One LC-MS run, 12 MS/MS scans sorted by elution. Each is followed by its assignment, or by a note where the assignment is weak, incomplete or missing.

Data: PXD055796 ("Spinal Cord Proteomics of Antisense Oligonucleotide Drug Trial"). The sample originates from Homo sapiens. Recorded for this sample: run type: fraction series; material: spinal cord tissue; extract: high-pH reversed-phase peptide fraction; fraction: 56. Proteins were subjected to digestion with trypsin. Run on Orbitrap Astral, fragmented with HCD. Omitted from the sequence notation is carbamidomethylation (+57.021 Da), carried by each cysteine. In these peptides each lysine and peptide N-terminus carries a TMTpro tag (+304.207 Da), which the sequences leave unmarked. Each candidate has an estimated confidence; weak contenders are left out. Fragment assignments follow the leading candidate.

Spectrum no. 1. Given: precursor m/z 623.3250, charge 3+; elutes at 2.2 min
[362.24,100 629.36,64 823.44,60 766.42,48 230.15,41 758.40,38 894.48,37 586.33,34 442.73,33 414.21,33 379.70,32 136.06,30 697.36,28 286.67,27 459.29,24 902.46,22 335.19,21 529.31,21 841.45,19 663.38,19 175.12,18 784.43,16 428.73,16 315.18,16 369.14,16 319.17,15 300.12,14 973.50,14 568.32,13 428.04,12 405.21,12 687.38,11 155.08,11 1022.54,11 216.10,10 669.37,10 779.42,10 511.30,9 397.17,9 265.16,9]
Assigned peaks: 175.12 = y1 +R, 459.29 = b2 +PG, 784.43 = b7, 697.36 = b14 2+, 766.42 = b7-H2O
Top candidate: PGGGPGGPGGGGQRHYR, low, 40%; else GCTLSAEERAALER via the M+1 peak, very low, 10%; else another sequence or form, low, 50%
Observed mass: 1866.953 Da

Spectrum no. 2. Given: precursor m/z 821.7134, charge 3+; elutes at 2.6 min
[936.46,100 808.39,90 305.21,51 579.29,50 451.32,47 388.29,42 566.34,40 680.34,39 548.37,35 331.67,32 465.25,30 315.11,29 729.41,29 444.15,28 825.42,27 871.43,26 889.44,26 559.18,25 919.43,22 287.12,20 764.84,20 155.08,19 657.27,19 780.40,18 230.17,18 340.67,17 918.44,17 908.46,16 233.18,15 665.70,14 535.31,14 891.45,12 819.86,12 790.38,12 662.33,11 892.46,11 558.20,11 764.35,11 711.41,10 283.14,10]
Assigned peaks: no assignments
Top candidate: not identified
Observed mass: 2462.118 Da

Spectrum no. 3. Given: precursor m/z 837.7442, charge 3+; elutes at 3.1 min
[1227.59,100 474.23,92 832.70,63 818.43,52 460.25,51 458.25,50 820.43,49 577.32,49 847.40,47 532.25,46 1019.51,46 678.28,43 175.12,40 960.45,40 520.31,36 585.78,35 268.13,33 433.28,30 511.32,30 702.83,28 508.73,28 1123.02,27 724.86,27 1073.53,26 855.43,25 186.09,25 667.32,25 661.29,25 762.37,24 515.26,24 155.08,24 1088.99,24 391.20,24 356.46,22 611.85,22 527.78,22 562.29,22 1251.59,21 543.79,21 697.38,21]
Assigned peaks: 175.12 = y1 +R, 474.23 = y4 +P[+15.9949]GE, 960.45 = y9, 585.78 = y11 2+ +PP[+15.9949], 1227.59 = y12 +G, 847.40 = y17 2+, 433.28 = b2 +GA, 520.31 = b3 +S, 577.32 = b4 +G, 818.43 = b7 +P[+15.9949]AG, 268.13 = int. GPP[+15.9949]
Top candidate: GASGP[+15.9949]AGPP[+15.9949]GAQGPP[+15.9949]GLQGMP[+15.9949]GER, very low, 20%; else GASGP[+15.9949]AGPP[+15.9949]GAQGPPGLQGM[+15.9949]P[+15.9949]GER, very low, 15%; else another sequence or form, moderate, 65%
Observed mass: 2510.211 Da

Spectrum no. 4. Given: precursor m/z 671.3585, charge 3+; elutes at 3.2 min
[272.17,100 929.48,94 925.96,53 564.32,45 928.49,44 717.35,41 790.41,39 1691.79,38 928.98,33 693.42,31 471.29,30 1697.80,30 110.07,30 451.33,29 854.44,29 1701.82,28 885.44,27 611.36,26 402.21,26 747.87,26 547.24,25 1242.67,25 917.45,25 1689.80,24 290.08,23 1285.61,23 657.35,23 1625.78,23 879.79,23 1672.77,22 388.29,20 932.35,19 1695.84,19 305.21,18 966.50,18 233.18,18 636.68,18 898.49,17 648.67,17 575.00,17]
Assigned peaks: 451.33 = y1 +K, 693.42 = y4 +NAG, 564.32 = y8 2+, 1242.67 = y9 +D, 657.35 = y10 2+ +A, 790.41 = y12 2+ +HE, 885.44 = b5, 547.24 = b7 2+ +AD[+21.9819], 717.35 = b10 2+ +LIN, 110.07 = immonium H, 305.21 = whole tag
Top candidate: QHEADADLINAGK, carrying a sodium ion in place of a proton (+21.982 Da) at an undetermined site, high, 90%
Protein match: Succinyl-CoA:3-ketoacid coenzyme A transferase 1, mitochondrial (OXCT1, P55809)
Observed mass: 2011.054 Da

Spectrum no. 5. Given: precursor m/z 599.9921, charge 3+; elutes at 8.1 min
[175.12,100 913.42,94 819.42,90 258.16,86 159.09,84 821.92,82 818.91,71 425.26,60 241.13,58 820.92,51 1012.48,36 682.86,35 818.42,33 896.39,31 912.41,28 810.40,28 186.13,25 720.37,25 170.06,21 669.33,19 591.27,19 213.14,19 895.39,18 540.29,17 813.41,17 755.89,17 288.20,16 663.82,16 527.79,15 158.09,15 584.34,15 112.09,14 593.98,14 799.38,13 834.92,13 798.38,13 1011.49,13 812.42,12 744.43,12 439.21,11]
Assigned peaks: 175.12 = y1 +R, 288.20 = y2 +L, 744.43 = y7, 682.86 = y12 2+, 158.09 = y1-NH3, 593.98 = p-H2O 3+, 112.09 = immonium R-NH3
Top candidate: ENLLEEQGSIALR with a sodium ion in place of a proton (+21.982 Da); the site is not settled, very low, 30%; else another sequence or form, moderate, 70%
Observed mass: 1796.954 Da

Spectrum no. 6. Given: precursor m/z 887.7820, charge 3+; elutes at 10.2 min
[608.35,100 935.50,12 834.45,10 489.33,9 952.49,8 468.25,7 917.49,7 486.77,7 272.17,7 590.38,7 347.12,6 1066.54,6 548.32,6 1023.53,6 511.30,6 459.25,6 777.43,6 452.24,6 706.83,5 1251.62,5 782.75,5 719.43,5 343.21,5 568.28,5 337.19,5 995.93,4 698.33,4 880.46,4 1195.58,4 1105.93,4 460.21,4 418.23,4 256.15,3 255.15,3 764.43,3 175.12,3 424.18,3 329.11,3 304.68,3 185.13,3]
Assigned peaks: 175.12 = y1 +R, 272.17 = y2 +P, 343.21 = y3 +A, 511.30 = y5 +PA, 256.15 = y5 2+, 608.35 = y6 +P, 304.68 = y6 2+, 952.49 = y10, 1023.53 = y11 +A, 489.33 = b2 +AL, 590.38 = b3 +T, 719.43 = b4 +E, 834.45 = b5 +D, 935.50 = b6 +T, 1066.54 = b7 +M, 255.15 = y2-NH3, 917.49 = b6-H2O, 185.13 = int. LA, 337.19 = int. PPAA, 347.12 = int. SSGD
Top candidate: ALTEDTMSSGDLLAATGDPPAAPR, very high, 99%
Theoretical neutral mass: 2660.3288 Da
Precursor error: -1.7 ppm
Protein match: Regulator of G-protein signaling 3 (RGS3, P49796)
Observed mass: 2660.324 Da
Order not fixed by the main ion series: A1-L2, S8-L13, A15-D18, P20-A21

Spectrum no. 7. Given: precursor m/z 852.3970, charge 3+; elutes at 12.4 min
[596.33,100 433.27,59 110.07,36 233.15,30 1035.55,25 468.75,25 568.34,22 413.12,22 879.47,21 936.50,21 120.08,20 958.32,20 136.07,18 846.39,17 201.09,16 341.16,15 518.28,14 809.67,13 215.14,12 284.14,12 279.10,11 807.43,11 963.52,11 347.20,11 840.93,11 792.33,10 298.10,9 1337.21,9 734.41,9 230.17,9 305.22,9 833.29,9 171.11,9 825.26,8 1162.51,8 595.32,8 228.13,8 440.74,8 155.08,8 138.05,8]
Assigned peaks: 233.15 = y2 +TI, 792.33 = y6, 433.27 = b1 +Q, 596.33 = b2 +Y, 879.47 = b4 +PW, 936.50 = b5 +G, 1035.55 = b6 +V, 215.14 = y2-H2O, 568.34 = a2, 846.39 = p-H2O 3+, 171.11 = int. VA, 201.09 = int. AE, 228.13 = int. GVA, 284.14 = int. PW, 298.10 = int. HC, 341.16 = int. PWG, 413.12 = int. HCD, 110.07 = immonium H, 120.08 = immonium F, 136.07 = immonium Y
Top candidate: QYPWGVAEVENGEHCDFTI, high, 90%
Theoretical neutral mass: 2554.1759 Da
Precursor error: -2.6 ppm
Protein match: Septin-7 (SEPTIN7, Q16181)
Observed mass: 2554.169 Da
Order not fixed by the main ion series: P3-W4, A7-E13, H14-F17, T18-I19

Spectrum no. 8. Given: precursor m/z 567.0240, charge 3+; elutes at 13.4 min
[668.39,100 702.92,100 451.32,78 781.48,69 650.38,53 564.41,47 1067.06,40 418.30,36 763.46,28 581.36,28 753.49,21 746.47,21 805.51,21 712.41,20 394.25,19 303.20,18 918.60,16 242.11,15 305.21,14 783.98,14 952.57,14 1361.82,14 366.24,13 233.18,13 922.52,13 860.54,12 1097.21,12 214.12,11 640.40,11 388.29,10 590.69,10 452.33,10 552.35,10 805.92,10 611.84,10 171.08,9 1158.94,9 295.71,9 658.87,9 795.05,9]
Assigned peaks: 451.32 = y1 +K, 564.41 = y2 +L, 805.51 = y5 +GTT[-18.0106], 918.60 = y6 +L, 418.30 = b1 +L, 581.36 = b2 +Y, 668.39 = b3 +S, 781.48 = b4 +I, 366.24 = y4-NH3 2+, 394.25 = y5-H2O 2+, 650.38 = b3-H2O, 763.46 = b4-H2O, 640.40 = a3, 242.11 = int. GTT[-18.0106], 305.21 = whole tag
Top candidate: LYSILGTT[-18.0106]LK, low, 50%; else LYSILGT[-18.0106]TLK, low, 40%
Protein match: WD repeat-containing protein 1 (WDR1, O75083)
Observed mass: 1698.050 Da

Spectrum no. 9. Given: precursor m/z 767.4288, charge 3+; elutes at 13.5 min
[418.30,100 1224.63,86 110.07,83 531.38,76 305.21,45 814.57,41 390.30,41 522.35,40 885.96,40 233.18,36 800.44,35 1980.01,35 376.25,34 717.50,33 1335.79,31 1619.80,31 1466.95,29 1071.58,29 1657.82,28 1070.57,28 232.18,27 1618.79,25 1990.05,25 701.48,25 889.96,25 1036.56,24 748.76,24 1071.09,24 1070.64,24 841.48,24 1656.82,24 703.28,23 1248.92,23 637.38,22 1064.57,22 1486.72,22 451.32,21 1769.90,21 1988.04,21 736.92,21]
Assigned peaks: no assignments
Top candidate: no confident match
Observed mass: 2299.265 Da

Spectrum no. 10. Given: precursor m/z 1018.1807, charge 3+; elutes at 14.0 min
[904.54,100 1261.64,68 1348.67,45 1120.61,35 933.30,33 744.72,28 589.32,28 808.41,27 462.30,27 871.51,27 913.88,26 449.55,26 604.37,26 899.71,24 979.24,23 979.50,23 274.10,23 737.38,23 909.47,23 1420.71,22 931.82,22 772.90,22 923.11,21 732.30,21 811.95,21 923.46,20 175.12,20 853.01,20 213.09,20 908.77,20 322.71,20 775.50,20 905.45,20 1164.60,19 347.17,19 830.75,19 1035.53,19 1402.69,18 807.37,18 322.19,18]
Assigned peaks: 175.12 = y1 +R, 322.19 = y2 +F, 1035.53 = y9, 1164.60 = y10 +E, 1261.64 = y11 +P, 1348.67 = y12 +S, 462.30 = b1 +R[+0.9840], 775.50 = b4 +LSL, 904.54 = b5 +E, 1120.61 = b7 +SE, 589.32 = b8 2+ +G, 905.45 = y8-NH3, 1402.69 = y13-NH3, 322.71 = b3-H2O 2+, 737.38 = b12-H2O 2+, 772.90 = b13-H2O 2+, 808.41 = b14-H2O 2+, 274.10 = int. SEG
Top candidate: R[+0.9840]LSLESEGAGEGAAASPELSALEEAFR, low, 40%; else another sequence or form, low, 60%
Observed mass: 3051.520 Da

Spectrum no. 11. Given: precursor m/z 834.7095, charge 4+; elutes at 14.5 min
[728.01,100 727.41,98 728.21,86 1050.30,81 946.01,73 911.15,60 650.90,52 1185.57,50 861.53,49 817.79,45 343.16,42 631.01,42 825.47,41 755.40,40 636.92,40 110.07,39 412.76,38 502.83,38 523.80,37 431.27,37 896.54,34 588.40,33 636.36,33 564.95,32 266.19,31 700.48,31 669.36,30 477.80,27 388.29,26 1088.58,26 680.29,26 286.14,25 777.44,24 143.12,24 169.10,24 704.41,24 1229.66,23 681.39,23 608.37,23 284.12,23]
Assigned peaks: no assignments
Top candidate: unassigned
Observed mass: 3334.809 Da

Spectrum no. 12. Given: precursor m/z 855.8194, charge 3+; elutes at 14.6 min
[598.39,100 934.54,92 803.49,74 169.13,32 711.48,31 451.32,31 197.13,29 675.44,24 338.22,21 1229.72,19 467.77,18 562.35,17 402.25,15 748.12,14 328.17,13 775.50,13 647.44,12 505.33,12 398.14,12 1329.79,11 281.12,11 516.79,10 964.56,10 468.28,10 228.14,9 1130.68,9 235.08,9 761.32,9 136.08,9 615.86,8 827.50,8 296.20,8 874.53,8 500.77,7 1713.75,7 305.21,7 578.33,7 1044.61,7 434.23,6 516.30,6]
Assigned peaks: 451.32 = y1 +K, 598.39 = y2 +F, 711.48 = y3 +I, 874.53 = y4 +Y, 505.33 = b2 +SL, 562.35 = b3 +G, 675.44 = b4 +L, 803.49 = b5 +Q, 934.54 = b6 +M, 1229.72 = b9 +PVV, 1044.61 = y6-CH4SO, 647.44 = a4, 775.50 = a5, 169.13 = int. PV-CO, 197.13 = int. PV, 228.14 = int. VQ, 235.08 = int. SM[+15.9949], 296.20 = int. PVV, 328.17 = int. MPV, 398.14 = int. SM[+15.9949]Y, 136.08 = immonium Y, 305.21 = whole tag
Top candidate: SLGLQMPVVVQSM[+15.9949]YIFK via the M+1 peak, very high, 99%
Theoretical neutral mass: 2563.4403 Da
Protein match: Phytanoyl-CoA dioxygenase domain-containing protein 1 (PHYHD1, Q5SRE7)
Observed mass: 2564.436 Da (M+1 peak)
Order not fixed by the main ion series: S1-L2, P7-V9, V10-M13